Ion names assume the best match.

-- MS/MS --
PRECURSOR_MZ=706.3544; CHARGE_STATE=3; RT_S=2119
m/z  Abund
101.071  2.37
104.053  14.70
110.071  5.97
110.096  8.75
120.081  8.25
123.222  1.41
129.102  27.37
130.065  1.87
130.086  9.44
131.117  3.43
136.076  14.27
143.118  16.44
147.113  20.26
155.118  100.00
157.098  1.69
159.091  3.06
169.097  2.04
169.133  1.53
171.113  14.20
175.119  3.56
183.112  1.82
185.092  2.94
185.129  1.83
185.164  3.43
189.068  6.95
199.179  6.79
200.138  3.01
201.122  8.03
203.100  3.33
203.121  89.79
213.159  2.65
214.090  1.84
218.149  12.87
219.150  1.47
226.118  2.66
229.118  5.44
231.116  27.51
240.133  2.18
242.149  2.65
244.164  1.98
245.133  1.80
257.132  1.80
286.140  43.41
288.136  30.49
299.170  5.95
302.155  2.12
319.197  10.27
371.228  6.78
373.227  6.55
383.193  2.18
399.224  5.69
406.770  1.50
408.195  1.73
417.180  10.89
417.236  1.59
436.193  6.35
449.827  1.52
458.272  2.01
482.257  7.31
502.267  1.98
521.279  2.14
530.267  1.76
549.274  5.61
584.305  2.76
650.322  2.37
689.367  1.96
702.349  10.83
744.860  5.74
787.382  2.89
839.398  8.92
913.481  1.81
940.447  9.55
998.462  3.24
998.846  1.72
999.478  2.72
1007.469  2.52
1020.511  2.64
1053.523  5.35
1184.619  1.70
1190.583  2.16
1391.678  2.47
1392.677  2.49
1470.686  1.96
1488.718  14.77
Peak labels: 203.121 a2, 286.140 internal GLD, 288.136 b3, 231.116 b2, 129.102 y1-H2O, 147.113 y1, 143.118 internal GL-CO, 1488.718 y14, 104.053 immonium M, 136.076 immonium Y, 171.113 internal GL, 218.149 y2, 417.180 internal MGLD, 702.349 y6, 319.197 y3, 940.447 y8, 130.086 y1-NH3, 839.398 y7, 201.122 y2-NH3, 482.257 y4, 189.068 internal MG, 436.193 internal PSGGH, 110.071 immonium H, 744.860 y14 2+, 399.224 internal GLDL, 549.274 internal PSGGHL, 229.118 internal LD, 1053.523 y9, 200.138 y2-H2O, 185.092 internal PS, 1392.677 y13 M+1, 1391.678 y13, 1190.583 y10, 302.155 internal MGL, 1470.686 y14-H2O, 157.098 internal PS-CO, 219.150 y2 M+1
Assignment: VMGLDLPSGGHLTHGYYTAK
Certainty: 0.99
Modifications: none; Elemental formula: C95H145N25O28S; Error: +0.1 ppm; Matched intensity: 67%; Cleavages seen: 13 of 19; Order taken from the database: V1-M2, L4-L6, S8-G10, G15-Y16

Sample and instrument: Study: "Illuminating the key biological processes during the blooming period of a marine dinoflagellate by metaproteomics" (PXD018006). The sample was prepared from Prorocentrum donghaiense. Trypsin digestion, Strata-X C18 desalting, high-pH reversed-phase fractionation into 10 fractions, each analysed twice by nano-LC-MS/MS on a Q Exactive HF, data-dependent top-30 acquisition, label-free. Sample details: material: cells (field phytoplankton); setting: coastal sea, dinoflagellate bloom area; extract: tryptic peptides, high-pH reversed-phase fraction. The proteins underwent trypsin digestion. Instrument: Q Exactive HF, HCD.